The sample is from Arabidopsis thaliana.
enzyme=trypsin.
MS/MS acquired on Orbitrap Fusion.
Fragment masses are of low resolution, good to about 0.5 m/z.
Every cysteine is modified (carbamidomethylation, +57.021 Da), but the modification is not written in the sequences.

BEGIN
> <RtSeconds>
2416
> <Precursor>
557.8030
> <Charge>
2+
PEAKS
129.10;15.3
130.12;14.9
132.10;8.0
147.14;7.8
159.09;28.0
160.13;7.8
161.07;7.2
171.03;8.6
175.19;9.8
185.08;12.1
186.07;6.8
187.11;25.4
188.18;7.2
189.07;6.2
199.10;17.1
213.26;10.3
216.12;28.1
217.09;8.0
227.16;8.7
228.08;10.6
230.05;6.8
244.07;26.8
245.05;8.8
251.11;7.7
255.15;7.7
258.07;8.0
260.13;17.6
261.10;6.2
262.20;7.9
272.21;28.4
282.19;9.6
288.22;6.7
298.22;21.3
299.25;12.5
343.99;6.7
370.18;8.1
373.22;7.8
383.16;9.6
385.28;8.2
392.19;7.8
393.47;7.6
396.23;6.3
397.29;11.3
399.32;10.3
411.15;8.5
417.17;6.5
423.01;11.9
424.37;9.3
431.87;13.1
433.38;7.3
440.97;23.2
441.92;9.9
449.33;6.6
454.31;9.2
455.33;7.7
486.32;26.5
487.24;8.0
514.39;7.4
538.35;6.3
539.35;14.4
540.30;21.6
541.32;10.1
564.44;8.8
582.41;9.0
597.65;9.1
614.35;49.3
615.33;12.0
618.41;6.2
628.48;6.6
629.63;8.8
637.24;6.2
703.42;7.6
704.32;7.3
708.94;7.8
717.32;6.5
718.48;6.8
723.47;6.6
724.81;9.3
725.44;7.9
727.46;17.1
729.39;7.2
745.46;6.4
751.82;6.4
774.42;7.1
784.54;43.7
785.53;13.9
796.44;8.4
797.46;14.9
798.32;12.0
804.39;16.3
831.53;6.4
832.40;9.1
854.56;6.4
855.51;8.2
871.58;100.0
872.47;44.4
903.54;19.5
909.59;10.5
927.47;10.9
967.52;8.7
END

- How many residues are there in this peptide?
  It has 10 residues.

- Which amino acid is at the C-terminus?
  Arginine [R].

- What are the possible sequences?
  GWSGIQTIPR
Certainty: 0.99
Alternative assignments: none

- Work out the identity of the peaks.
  {"159.09": "W immonium", "175.19": "y1", "216.12": "a2", "244.07": "b2", "255.15": "y2-NH3", "272.21": "y2", "370.18": "b4-H2O", "385.28": "y3", "486.32": "y4", "487.24": "y4 isotope", "614.35": "y5", "615.33": "y5 isotope", "727.46": "y6", "784.54": "y7", "785.53": "y7 isotope", "854.56": "y8-NH3", "871.58": "y8", "872.47": "y8 isotope"}

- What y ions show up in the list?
  y1, y2, y3, y4, y5, y6, y7 and y8.